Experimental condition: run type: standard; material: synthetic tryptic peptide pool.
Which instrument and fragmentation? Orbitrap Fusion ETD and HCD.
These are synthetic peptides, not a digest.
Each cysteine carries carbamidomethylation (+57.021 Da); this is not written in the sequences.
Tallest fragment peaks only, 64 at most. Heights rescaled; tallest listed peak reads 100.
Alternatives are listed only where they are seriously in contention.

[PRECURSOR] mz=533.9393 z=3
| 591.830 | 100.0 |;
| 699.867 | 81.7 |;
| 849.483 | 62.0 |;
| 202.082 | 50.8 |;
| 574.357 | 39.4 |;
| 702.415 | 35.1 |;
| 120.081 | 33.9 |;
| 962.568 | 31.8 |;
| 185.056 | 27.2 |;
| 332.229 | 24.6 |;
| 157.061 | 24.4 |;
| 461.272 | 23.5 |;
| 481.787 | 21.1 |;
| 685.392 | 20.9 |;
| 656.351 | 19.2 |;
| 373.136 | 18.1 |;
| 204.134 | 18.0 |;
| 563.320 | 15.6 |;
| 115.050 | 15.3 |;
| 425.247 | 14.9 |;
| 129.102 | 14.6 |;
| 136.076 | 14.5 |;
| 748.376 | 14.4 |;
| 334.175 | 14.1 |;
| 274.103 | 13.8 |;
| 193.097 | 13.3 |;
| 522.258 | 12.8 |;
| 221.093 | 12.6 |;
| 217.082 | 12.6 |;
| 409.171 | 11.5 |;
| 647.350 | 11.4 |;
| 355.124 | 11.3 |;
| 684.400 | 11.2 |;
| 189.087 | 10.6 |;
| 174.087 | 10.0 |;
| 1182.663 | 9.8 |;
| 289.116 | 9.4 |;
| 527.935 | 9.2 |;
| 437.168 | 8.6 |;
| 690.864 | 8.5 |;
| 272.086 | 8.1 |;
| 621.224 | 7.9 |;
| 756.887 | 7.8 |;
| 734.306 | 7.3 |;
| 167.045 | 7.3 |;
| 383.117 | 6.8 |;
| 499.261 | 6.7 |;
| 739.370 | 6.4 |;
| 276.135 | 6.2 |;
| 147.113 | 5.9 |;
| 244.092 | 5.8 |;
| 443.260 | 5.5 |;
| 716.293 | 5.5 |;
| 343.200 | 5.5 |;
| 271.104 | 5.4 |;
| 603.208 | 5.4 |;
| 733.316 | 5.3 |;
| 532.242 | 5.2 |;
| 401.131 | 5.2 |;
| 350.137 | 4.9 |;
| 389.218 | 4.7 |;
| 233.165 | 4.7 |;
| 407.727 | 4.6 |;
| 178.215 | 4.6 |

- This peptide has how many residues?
  Its length is 14 residues.

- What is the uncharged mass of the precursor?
  1598.796 Da, which is the difference m/z − 1.00728 multiplied by 3.

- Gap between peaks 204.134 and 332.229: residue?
  Gap: 128.095 | Match: lysine (K) | Residue mass: 128.095

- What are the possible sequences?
  SNSEGYLFQLEKGK (very high, 99%)

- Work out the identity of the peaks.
  120.081 (immonium F) | 129.102 (y(1)-H2O) | 136.076 (immonium Y) | 147.113 (y(1)) | 174.087 (a(2)) | 185.056 (b(2)-NH3) | 189.087 (int. SE-CO) | 193.097 (int. GY-CO) | 202.082 (b(2)) | 204.134 (y(2)) | 217.082 (int. SE) | 221.093 (int. GY) | 271.104 (b(3)-H2O) | 272.086 (b(3)-NH3) | 274.103 (int. SEG) | 276.135 (int. FQ) | 289.116 (b(3)) | 332.229 (y(3)) | 334.175 (int. GYL) | 343.200 (y(6)-NH3^2+) | 350.137 (int. EGY) | 389.218 (int. LFQ) | 401.131 (b(4)-NH3) | 425.247 (y(7)^2+) | 437.168 (int. SEGY) | 443.260 (y(4)-H2O) | 461.272 (y(4)) | 481.787 (y(8)^2+) | 527.935 (prec-H2O^3+) | 563.320 (y(9)^2+) | 574.357 (y(5)) | 591.830 (y(10)^2+) | 647.350 (y(11)-H2O^2+) | 656.351 (y(11)^2+) | 684.400 (y(6)-H2O) | 685.392 (y(6)-NH3) | 690.864 (y(12)-H2O^2+) | 699.867 (y(12)^2+) | 702.415 (y(6)) | 733.316 (b(7)-H2O) | 734.306 (b(7)-NH3) | 748.376 (y(13)-NH3^2+) | 756.887 (y(13)^2+) | 849.483 (y(7)) | 962.568 (y(8)) | 1182.663 (y(10))

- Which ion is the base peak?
  m/z: 591.830 | Ion: y(10)^2+ | Description: the last 10 residues (GYLFQLEKGK), charge 2+

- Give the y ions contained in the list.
  y1, y2, y3, y4, y5, y6, y7, y8, y9, y10, y11, y12 and y13.

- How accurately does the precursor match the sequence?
  The theoretical value, m/z 533.9386, yields a relative error of +1.3 ppm.